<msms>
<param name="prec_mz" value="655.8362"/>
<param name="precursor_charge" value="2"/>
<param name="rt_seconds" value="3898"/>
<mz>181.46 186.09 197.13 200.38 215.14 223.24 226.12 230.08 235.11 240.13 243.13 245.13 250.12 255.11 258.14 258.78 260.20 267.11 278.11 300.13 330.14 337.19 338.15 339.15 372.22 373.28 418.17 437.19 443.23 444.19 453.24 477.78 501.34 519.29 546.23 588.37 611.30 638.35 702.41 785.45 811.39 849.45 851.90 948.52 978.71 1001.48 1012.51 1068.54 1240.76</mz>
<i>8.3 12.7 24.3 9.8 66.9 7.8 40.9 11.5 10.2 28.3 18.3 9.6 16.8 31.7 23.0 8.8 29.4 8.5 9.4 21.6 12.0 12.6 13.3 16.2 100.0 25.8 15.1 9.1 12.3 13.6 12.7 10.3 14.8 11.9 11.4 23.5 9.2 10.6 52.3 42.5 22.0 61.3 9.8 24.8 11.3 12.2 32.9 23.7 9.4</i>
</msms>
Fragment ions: 372.22 y3; 215.14 a2; 1068.54 y8; 258.14 y2-NH3; 811.39 y6; 243.13 b2; 519.29 y4; 611.30 b5-H2O
Assignment: EIEKEYFPQK
Match probability: 0.90
Other possibilities: n/a
Mods: none | Chemical formula: C61H91N13O19 | Backbone bonds with an ion: 4 of 9 | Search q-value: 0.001 | Source protein: Uncharacterized N-acetyltransferase CT2212 (CT2212, P59599) | Organism: Chlorobaculum tepidum | Observed mass: 1309.658 Da | Order not shown by the fragments: E1-I2, E3-K4, E5-Y6, P8-K10
Probable co-eluting peptide: AGGNYM(+15.99)NSQLIK (2+, m/z 656.32): 186.09 b3; 260.20 y2; 300.13 b4; 373.28 y3; 501.34 y4; 588.37 y5; 702.41 y6; 849.45 y7; 1012.51 y8

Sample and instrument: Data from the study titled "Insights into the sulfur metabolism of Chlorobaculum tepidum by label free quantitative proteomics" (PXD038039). Material from Chlorobaculum tepidum TLS was analysed. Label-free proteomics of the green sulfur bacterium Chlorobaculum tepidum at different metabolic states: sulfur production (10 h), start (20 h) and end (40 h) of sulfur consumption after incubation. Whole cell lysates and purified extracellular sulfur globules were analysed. Sample conditions: material: whole cell lysate; time: 40 hours post incubation. Peptides were generated by digestion with trypsin. Fragmentation by HCD.